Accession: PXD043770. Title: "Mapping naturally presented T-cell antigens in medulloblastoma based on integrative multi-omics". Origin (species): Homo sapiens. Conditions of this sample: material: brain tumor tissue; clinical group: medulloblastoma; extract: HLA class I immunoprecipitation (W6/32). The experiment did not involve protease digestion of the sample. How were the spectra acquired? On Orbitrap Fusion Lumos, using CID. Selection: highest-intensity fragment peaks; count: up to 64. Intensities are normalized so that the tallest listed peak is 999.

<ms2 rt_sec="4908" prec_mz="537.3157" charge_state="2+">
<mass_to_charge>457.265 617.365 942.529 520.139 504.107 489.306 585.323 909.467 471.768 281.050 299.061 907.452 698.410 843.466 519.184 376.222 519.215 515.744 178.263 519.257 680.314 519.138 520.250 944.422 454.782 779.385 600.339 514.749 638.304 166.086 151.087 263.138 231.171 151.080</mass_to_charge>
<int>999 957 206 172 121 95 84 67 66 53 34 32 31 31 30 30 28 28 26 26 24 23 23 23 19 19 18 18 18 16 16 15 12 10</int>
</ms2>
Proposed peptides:
- VYILQPEVI (0.99)
Formula: C52H84N10O14
Mass error: -0.0 ppm
Explained intensity: 74%
Cleavages seen: 6 of 8
Protein: Ciliogenesis and planar polarity effector 1 (CPLANE1, Q9H799)
Taxon: Homo sapiens
Measured neutral mass: 1072.617 Da
Order not shown by the fragments: V1-Y2, P6-E7
What each peak is:
ion	m/z
y2	231.171
b2	263.138
b3	376.222
y4	457.265
b4	489.306
y5	585.323
b5-NH3	600.339
b5	617.365
y6	698.410
b7	843.466
b8	942.529